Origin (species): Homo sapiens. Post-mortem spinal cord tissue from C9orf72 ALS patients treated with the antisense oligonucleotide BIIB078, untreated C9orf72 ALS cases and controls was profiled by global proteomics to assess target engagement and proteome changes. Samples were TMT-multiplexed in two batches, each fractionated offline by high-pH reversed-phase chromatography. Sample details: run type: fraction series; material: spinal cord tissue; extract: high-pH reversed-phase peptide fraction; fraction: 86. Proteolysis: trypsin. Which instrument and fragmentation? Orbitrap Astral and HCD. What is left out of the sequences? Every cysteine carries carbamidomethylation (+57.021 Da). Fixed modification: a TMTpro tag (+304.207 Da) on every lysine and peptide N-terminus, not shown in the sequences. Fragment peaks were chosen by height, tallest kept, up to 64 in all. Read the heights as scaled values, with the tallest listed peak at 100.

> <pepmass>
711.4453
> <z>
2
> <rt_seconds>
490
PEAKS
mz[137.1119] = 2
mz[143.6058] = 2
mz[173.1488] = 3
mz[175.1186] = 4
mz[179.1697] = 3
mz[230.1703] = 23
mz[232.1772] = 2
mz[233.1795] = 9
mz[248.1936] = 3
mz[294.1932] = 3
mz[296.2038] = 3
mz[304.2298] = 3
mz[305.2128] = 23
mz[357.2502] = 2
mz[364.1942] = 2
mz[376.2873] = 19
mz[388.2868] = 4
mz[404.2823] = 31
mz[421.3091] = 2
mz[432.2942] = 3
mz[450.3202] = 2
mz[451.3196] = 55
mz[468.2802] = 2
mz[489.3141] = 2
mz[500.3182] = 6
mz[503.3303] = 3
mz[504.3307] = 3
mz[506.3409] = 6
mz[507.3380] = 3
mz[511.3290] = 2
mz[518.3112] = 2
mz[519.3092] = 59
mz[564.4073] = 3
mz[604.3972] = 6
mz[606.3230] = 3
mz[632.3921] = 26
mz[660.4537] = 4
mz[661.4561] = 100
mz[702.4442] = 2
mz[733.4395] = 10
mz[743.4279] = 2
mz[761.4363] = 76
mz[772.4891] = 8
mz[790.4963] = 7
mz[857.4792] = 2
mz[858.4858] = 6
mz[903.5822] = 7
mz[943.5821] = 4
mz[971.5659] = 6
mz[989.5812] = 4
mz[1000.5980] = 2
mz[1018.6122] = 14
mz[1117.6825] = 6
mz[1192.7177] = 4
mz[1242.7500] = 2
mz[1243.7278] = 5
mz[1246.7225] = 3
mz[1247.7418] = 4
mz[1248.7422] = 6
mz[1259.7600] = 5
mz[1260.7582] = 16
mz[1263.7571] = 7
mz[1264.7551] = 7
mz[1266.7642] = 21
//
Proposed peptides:
1. VDLEPLK | secure
PTMs: only the fixed ones
Calculated mass: 1420.8787 Da
Precursor error: -1.8 ppm
Backbone bonds with an ion: 6 of 6
From protein: Nestin (NES, P48681)
Species: Homo sapiens
Order not fixed by the main ion series: none
Peak identities:
  661.4561 y3
  761.4363 b4
  519.3092 b2
  451.3196 y1
  404.2823 b1
  632.3921 b3
  305.2128 intact tag
  376.2873 a1
  1018.6122 y6
  733.4395 a4
  772.4891 y4-H2O
  903.5822 y5
  790.4963 y4
  858.4858 b5
  604.3972 a3
  971.5659 b6
  943.5821 a6
  564.4073 y2
  1000.5980 y6-H2O
  702.4442 p-H2O++
  743.4279 b4-H2O